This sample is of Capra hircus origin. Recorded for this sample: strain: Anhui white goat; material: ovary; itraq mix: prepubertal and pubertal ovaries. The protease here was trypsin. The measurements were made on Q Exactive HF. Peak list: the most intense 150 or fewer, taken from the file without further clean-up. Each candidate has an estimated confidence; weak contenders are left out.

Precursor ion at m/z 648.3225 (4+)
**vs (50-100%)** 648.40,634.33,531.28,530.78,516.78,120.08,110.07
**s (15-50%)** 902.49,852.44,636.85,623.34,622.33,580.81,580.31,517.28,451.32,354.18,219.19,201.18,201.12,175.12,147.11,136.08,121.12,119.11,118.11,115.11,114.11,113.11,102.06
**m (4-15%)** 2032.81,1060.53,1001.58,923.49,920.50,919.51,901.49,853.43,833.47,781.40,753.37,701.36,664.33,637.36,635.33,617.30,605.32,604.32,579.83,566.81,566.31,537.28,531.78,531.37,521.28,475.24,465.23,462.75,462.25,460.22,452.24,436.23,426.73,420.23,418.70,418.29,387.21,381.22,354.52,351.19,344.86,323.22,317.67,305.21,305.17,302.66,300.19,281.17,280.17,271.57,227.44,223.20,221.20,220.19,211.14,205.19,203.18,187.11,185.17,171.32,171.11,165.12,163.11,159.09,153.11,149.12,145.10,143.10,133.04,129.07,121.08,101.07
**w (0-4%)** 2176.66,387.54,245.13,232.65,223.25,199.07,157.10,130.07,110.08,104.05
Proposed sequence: (+304.21)-FREDAHVLYSSEAFPTNFR
Certainty: high
Alternatives: none found
Theoretical neutral mass: 2589.2919 Da | Protein match: Serpin domain-containing protein (LOC102174166, A0A452EWZ3) | Neutral mass: 2589.261 Da | Stretches of unproven order: F1-D4, Y9-A13, N17-F18
Ion assignments: 102.06 -> immonium E | 110.07 -> immonium H | 113.11 -> reporter ion | 114.11 -> reporter ion | 115.11 -> reporter ion | 118.11 -> reporter ion | 119.11 -> reporter ion | 121.12 -> reporter ion | 136.08 -> immonium Y | 175.12 -> y1 | 245.13 -> int. FP | 305.17 -> y2-NH3 | 305.21 -> tag ion | 317.67 -> y5^2+ | 354.18 -> b6^3+ | 354.52 -> b6^3+ iso1 | 387.21 -> b7^3+ | 426.73 -> b4^2+ | 436.23 -> y3 | 460.22 -> int. FPTN | 462.25 -> b5^2+ | 462.75 -> b5^2+ iso1 | 530.78 -> b6^2+ | 531.28 -> b6^2+ iso1 | 531.78 -> b6^2+ iso2 | 537.28 -> y4 | 580.31 -> b7^2+ | 580.81 -> b7^2+ iso1 | 617.30 -> y5-NH3 | 634.33 -> y5 | 635.33 -> y5 iso1 | 636.85 -> b8^2+ | 781.40 -> y6 | 852.44 -> b4 | 923.49 -> b5 | 1060.53 -> b6